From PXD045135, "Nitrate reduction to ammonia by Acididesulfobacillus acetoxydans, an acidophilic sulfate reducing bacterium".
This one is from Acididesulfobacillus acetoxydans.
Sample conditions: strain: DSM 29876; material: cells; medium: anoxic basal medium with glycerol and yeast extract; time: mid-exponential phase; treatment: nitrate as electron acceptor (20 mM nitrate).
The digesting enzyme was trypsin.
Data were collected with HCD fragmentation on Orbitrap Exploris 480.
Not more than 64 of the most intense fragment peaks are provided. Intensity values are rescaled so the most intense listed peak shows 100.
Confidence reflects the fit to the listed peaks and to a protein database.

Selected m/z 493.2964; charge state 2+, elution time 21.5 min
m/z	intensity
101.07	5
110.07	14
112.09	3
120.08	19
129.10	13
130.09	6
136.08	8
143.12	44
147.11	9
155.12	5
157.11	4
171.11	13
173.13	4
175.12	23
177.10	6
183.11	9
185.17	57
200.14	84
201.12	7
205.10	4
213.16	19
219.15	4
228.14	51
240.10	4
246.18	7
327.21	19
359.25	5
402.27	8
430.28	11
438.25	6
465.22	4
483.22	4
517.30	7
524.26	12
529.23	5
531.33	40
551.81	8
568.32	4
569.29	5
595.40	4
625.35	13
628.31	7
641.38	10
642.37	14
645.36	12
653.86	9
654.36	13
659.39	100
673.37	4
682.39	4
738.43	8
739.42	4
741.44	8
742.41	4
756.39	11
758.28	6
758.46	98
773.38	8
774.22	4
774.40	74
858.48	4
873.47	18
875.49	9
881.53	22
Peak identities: 101.07 -> Imm-Q | 112.09 -> Imm-R-NH3 | 157.11 -> y1-H2O | 175.12 -> y1 | 185.17 -> internal-LV-CO | 200.14 -> a2 | 213.16 -> internal-LV | 228.14 -> b2 | 327.21 -> b3 | 359.25 -> y3 | 430.28 -> y4 | 531.33 -> y5 | 641.38 -> y6-H2O | 659.39 -> y6 | 741.44 -> y7-NH3 | 758.46 -> y7
Candidate: NLVQTALAR
Chance of being right: 0.99
Modified residues: none; Calculated mass: 984.5716 Da; Precursor error: +6.7 ppm; Backbone bonds with an ion: 6 of 8; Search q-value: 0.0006; Protein match: G5 domain protein (DEACI_3473, A0A8S0WI00); Position in protein: 174-182; Organism: Acididesulfobacillus acetoxydans; Order taken from the database: N1-L2, L7-A8